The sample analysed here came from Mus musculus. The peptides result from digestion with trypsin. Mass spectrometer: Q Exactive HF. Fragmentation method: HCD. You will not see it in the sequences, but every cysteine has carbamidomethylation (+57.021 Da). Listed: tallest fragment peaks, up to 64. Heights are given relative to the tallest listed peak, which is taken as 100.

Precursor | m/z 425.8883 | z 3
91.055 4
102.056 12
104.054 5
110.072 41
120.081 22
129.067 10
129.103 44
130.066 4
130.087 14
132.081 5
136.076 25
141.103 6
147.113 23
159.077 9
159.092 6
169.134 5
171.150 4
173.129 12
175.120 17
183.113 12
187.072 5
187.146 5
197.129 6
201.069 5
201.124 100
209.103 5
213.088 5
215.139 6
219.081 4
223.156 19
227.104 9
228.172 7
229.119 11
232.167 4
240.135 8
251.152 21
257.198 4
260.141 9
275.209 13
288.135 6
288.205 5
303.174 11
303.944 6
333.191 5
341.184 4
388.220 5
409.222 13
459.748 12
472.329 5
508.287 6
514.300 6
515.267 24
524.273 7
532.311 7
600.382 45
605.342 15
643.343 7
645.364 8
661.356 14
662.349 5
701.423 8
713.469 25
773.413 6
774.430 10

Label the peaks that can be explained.
147.113 (y1 +K), 275.209 (y2 +K), 532.311 (y4 +QE), 661.356 (y5 +E), 774.430 (y6 +L), 459.748 (y8++ +GS), 524.273 (y9++ +E), 229.119 (b2 +DL), 129.103 (y1-H2O), 130.087 (y1-NH3), 257.198 (y2-H2O), 514.300 (y4-H2O), 643.343 (y5-H2O), 515.267 (y9-H2O++), 201.124 (a2), 102.056 (E immonium)

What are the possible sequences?
1) DLEGSLEQEKK, very high, 99%

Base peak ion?
The ion at m/z 201.124 is a2, corresponding to the first 2 residues (DL), charge 1+, minus CO.

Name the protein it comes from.
Myosin-2 (Myh2, G3UW82), residues 1040 to 1050 (shared; other genes: 6).

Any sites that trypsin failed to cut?
Yes, 1; the enzyme did not cut after K10.